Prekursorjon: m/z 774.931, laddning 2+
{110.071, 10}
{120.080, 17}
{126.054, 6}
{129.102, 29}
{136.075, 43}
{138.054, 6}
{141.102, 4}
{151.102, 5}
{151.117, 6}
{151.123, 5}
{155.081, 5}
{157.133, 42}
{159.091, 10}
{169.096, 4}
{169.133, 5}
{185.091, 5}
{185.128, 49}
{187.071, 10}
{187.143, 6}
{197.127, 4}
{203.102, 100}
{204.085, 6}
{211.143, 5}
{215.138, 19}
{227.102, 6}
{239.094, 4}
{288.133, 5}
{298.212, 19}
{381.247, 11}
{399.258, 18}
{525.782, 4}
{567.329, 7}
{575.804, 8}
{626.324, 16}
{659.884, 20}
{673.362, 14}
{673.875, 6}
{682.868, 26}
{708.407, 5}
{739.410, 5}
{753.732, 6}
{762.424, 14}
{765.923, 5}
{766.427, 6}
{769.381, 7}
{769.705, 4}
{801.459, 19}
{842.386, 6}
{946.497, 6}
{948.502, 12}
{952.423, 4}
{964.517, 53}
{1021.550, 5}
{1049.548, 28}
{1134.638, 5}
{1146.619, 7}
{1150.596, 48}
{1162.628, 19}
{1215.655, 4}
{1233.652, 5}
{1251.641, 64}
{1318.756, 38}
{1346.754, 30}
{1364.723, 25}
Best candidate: AIITWYKRGGSLPS (prob. 99%)
Mods: none; Molecular formula: C72H113N19O19; Share of listed intensity explained: 72%; Backbone bonds with an ion: 8 of 13; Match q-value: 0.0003; Source protein: Basement membrane-specific heparan sulfate proteoglycan core protein (HSPG2, P98160); Residues: 2659-2672; Measured neutral mass: 1547.847 Da
Fragment annotation:
{110.071, 10} <?>
{120.080, 17} <?>
{126.054, 6} <?>
{129.102, 29} <?>
{136.075, 43} <immonium Y>
{138.054, 6} <?>
{141.102, 4} <?>
{151.102, 5} <?>
{151.117, 6} <?>
{151.123, 5} <?>
{155.081, 5} <?>
{157.133, 42} <a(2)>
{159.091, 10} <immonium W>
{169.096, 4} <?>
{169.133, 5} <?>
{185.091, 5} <y(2)-H2O>
{185.128, 49} <b(2)>
{187.071, 10} <?>
{187.143, 6} <internal IT-CO>
{197.127, 4} <internal IT-H2O>
{203.102, 100} <y(2)>
{204.085, 6} <?>
{211.143, 5} <internal LP>
{215.138, 19} <internal IT>
{227.102, 6} <?>
{239.094, 4} <?>
{288.133, 5} <internal TW>
{298.212, 19} <b(3)>
{381.247, 11} <b(4)-H2O>
{399.258, 18} <b(4)>
{525.782, 4} <?>
{567.329, 7} <b(5)-H2O>
{575.804, 8} <y(10)++>
{626.324, 16} <y(11)++>
{659.884, 20} <?>
{673.362, 14} <y(7)>
{673.875, 6} <b(12)++>
{682.868, 26} <y(12)++>
{708.407, 5} <?>
{739.410, 5} <y(13)++>
{753.732, 6} <?>
{762.424, 14} <?>
{765.923, 5} <prec-H2O++>
{766.427, 6} <prec-H2O++ M+1>
{769.381, 7} <?>
{769.705, 4} <?>
{801.459, 19} <y(8)>
{842.386, 6} <?>
{946.497, 6} <y(9)-H2O>
{948.502, 12} <?>
{952.423, 4} <?>
{964.517, 53} <y(9)>
{1021.550, 5} <?>
{1049.548, 28} <?>
{1134.638, 5} <?>
{1146.619, 7} <?>
{1150.596, 48} <y(10)>
{1162.628, 19} <?>
{1215.655, 4} <b(11)-H2O>
{1233.652, 5} <?>
{1251.641, 64} <y(11)>
{1318.756, 38} <a(12)>
{1346.754, 30} <b(12)>
{1364.723, 25} <y(12)>

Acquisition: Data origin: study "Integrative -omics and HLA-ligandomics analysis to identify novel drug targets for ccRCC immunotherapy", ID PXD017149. organism=Homo sapiens. Conditions of this sample: material: tumor tissue; clinical group: clear cell renal cell carcinoma; extract: HLA class II peptides (Tü39 and L243 immunoprecipitation). Sample preparation did not include digestion with a protease. The spectra come from LTQ Orbitrap, and fragmentation was by HCD.